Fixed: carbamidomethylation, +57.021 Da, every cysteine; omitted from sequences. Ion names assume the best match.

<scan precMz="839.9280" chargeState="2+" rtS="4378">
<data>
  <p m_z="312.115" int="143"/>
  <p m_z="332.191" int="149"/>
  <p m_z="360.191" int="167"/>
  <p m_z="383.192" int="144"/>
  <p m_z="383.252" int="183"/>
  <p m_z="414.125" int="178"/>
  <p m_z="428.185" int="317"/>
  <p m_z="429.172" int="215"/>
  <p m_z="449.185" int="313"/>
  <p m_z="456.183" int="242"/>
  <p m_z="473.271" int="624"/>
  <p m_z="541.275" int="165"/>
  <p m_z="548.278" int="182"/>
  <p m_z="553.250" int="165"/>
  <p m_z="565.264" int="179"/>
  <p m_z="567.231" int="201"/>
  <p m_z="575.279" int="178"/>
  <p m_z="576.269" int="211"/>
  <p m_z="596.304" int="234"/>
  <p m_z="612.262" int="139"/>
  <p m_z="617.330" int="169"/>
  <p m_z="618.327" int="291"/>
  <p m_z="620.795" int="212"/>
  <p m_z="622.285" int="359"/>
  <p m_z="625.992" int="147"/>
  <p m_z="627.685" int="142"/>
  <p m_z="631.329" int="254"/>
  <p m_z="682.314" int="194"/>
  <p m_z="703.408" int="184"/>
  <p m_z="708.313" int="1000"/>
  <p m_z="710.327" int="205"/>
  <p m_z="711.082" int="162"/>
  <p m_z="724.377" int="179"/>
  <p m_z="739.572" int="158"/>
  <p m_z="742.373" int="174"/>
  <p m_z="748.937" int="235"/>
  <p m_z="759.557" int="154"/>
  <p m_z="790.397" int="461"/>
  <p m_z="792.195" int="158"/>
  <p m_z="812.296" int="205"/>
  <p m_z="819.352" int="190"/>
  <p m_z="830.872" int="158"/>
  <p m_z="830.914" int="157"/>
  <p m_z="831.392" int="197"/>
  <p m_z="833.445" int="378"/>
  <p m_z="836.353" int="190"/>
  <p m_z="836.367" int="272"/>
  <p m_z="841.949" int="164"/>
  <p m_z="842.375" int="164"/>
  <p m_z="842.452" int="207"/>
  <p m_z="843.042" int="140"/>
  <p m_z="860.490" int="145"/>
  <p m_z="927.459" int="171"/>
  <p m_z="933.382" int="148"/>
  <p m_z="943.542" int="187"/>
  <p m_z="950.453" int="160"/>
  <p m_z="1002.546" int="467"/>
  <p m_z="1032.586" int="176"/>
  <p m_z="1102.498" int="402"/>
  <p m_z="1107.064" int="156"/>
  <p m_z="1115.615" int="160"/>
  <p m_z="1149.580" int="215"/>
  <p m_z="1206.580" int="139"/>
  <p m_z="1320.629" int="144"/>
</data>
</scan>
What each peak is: {"332.191": "a_3", "360.191": "b_3", "473.271": "b_4", "575.279": "y_10(2+)", "617.330": "b_6", "708.313": "y_6", "790.397": "y_14(2+)", "819.352": "y_7-17", "830.914": "prec-18(2+)", "836.367": "y_7", "1149.580": "y_10", "1206.580": "y_11"}
Likeliest peptide: VPYLGSLLQPFSDDK
Est. probability: 99%
PTMs: none | Molecular formula: C78H119N17O24 | Calculated mass: 1677.8614 Da | Error: -11.9 ppm | Observed mass: 1677.841 Da

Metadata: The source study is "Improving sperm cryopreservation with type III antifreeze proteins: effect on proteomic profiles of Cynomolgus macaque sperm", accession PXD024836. Sample details: organism: Macaca fascicularis; material: sperm. Digested with trypsin. These spectra were measured on timsTOF Pro.